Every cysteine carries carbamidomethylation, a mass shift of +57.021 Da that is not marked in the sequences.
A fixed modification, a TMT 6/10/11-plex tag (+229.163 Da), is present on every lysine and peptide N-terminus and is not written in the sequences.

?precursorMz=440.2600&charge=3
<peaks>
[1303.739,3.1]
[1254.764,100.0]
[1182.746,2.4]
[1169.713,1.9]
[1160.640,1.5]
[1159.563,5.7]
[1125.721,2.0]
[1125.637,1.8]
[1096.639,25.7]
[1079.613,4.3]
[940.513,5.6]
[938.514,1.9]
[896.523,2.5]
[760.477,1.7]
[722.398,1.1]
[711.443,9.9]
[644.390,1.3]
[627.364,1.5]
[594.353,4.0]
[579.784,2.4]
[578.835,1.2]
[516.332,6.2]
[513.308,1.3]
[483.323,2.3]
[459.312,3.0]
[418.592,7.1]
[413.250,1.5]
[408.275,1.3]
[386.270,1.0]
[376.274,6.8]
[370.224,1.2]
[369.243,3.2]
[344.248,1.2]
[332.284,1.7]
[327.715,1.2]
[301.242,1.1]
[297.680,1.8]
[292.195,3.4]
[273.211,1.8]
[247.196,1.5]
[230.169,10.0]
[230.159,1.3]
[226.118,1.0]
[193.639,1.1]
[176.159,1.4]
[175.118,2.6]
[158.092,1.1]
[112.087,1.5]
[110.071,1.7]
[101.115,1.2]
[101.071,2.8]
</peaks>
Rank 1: RPQQGM[Oxidation]K
Probability correct: 0.90
PTMs: oxidation on M6
Molecular formula: C50[13C]8H101N15[15N]2O15S
Calculated mass: 1317.7593 Da
Cleavages seen: 4 of 6
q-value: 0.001
Protein: Uncharacterized protein (NEMVEDRAFT_v1g240988, A7RVK1)
Protein's organism: Nematostella vectensis
Precursor neutral mass: 1317.758 Da
Annotation:
intact tag: 230.169
y1: 376.274
y3-CH4SO: 516.332
b3-NH3: 594.353
y2-CH4SO: 459.312
immonium Q: 101.071
b2: 483.323
b3-NH3²⁺: 297.680
immonium R-NH3: 112.087
y4-CH4SO: 644.390
b4²⁺: 370.224
b1²⁺: 193.639
b1: 386.270

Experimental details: The sample was taken from Nematostella vectensis. Sample conditions: material: decellularized mesoglea (extracellular matrix). Cleaved with trypsin. The instrument used was Q Exactive.